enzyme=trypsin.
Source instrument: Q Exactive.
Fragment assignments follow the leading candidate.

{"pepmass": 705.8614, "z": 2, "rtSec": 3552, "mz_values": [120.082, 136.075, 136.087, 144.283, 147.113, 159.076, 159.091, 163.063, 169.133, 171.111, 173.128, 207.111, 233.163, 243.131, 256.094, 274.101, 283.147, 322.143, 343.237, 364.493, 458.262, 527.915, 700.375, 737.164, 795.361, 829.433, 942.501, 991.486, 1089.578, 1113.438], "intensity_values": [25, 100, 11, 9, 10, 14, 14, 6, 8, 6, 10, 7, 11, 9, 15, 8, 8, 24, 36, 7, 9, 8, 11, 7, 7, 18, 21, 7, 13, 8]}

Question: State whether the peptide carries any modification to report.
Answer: No modifications to list.

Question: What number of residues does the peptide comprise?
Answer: It has 12 residues.

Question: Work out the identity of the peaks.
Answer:
y1 +K: 147.113
y3 +PV: 343.237
y4 +D: 458.262
y6 +LE: 700.375
y7 +E: 829.433
y8 +L: 942.501
y9 +F: 1089.578
b2 +TG: 159.076
b3 +Y: 322.143
F immonium: 120.082
Y immonium: 136.075

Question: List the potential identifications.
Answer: TGYFLELEDPVK (confident)

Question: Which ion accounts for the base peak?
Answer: Identity of m/z 136.075: Y immonium - the immonium ion of tyrosine.